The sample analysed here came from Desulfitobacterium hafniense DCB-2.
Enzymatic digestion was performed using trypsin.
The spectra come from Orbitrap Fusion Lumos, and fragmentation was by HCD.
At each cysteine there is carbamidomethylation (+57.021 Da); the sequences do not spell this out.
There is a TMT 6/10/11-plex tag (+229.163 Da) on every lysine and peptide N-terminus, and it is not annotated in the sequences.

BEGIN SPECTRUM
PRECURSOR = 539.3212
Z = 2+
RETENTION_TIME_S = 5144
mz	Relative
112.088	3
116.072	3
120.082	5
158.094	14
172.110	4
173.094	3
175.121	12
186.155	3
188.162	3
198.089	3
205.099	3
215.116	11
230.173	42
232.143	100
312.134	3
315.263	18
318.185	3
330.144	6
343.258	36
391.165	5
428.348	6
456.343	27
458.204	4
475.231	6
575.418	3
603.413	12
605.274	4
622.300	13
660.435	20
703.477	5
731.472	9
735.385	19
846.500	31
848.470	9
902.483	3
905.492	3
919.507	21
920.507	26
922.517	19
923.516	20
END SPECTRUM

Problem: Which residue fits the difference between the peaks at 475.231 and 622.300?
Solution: The spacing comes out at 147.069. That corresponds to phenylalanine (F), residue mass 147.068.

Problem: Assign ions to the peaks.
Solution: 112.088 -> imm(R-NH3) | 120.082 -> imm(F) | 158.094 -> y1-NH3 | 175.121 -> y1 | 205.099 -> int. FG | 215.116 -> y2-NH3 | 230.173 -> tag ion | 232.143 -> y2 | 315.263 -> a1 | 318.185 -> int. IFG | 330.144 -> y3-NH3 | 343.258 -> b1 | 391.165 -> int. FGAD | 428.348 -> a2 | 456.343 -> b2 | 458.204 -> y5-NH3 | 475.231 -> y5 | 575.418 -> a3 | 603.413 -> b3 | 605.274 -> y6-NH3 | 622.300 -> y6 | 660.435 -> b4 | 703.477 -> a5 | 731.472 -> b5 | 735.385 -> y7 | 846.500 -> b6

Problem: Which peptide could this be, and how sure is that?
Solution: LIFGADGR (confident, 99%)

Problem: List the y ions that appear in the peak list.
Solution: y1, y2, y5, y6 and y7.

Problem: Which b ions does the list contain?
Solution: b1, b2, b3, b4, b5 and b6.

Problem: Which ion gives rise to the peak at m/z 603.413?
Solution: The ion at m/z 603.413 is b3, corresponding to the first 3 residues (LIF), charge 1+.

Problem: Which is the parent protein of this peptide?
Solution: FAD-dependent pyridine nucleotide-disulphide oxidoreductase (Dhaf_1505, B8FP32), residues 380 to 387.